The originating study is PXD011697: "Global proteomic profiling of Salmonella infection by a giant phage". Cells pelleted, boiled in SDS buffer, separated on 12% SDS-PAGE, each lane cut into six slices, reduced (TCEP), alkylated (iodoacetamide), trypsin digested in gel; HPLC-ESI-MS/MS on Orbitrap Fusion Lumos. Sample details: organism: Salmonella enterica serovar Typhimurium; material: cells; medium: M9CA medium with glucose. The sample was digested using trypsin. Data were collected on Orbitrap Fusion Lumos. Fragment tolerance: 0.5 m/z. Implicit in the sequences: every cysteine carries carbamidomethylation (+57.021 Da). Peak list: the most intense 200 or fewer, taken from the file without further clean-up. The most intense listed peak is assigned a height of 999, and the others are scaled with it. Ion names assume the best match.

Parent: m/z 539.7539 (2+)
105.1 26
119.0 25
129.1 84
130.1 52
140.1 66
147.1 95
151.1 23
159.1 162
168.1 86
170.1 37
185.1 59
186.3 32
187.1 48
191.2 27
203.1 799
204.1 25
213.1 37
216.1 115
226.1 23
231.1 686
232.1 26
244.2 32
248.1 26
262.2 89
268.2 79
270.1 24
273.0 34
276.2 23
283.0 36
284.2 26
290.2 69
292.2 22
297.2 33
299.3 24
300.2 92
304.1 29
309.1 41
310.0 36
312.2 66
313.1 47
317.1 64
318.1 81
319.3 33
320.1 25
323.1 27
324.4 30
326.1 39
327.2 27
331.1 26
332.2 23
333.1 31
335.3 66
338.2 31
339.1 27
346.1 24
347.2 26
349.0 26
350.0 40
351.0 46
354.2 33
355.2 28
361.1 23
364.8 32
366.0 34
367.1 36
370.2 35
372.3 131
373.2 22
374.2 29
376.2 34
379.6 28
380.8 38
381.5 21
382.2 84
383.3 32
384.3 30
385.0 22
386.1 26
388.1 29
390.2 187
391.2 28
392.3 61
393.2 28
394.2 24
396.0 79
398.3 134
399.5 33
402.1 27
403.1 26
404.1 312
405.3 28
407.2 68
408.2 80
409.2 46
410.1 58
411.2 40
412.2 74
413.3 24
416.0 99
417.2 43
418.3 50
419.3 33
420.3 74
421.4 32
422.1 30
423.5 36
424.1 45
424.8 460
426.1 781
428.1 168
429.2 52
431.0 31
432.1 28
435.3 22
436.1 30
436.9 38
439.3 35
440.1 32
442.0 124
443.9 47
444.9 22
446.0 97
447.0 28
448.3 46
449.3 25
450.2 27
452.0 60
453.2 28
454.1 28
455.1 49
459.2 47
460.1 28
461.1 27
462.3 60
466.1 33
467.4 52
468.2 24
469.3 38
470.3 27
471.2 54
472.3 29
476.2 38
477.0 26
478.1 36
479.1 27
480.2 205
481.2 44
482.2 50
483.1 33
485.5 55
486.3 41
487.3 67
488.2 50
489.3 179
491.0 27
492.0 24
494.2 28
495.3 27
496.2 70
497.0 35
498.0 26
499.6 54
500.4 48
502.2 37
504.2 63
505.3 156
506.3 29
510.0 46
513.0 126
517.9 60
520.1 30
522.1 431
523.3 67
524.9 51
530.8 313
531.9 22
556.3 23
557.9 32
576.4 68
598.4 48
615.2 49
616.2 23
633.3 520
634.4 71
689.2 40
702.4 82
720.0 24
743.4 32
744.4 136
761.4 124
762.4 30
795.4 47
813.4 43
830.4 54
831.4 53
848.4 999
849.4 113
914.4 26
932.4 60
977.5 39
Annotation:
y_8: 848.4
a_2: 203.1
b_2: 231.1
y_6: 633.3
y_8²⁺: 424.8
p-H2O²⁺: 530.8
y_9-H2O²⁺: 480.2
y_3: 390.2
y_9²⁺: 489.3
b_4-H2O: 428.1
y_4: 505.3
y_7-NH3: 744.4
y_3-H2O or y_7-H2O²⁺: 372.3
y_7: 761.4
y_8 iso1: 849.4
y_1: 147.1
b_3-H2O: 300.2
y_2: 262.2
y_1-H2O: 129.1
b_3: 318.1
y_6 iso1: 634.4
a_3: 290.2
b_9: 932.4
y_9: 977.5
b_2-H2O: 213.1
y_7 iso1: 762.4
y_4 iso1: 506.3
y_3 iso1: 391.2
b_9-H2O: 914.4
Sequence: TESQGADKDK (high)
Chemical formula: C42H71N13O20
Calculated mass: 1077.4938 Da
Precursor error: -0.5 ppm
Explained intensity: 41%
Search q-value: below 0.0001
Precursor neutral mass: 1077.493 Da
Stretches of unproven order: G5-A6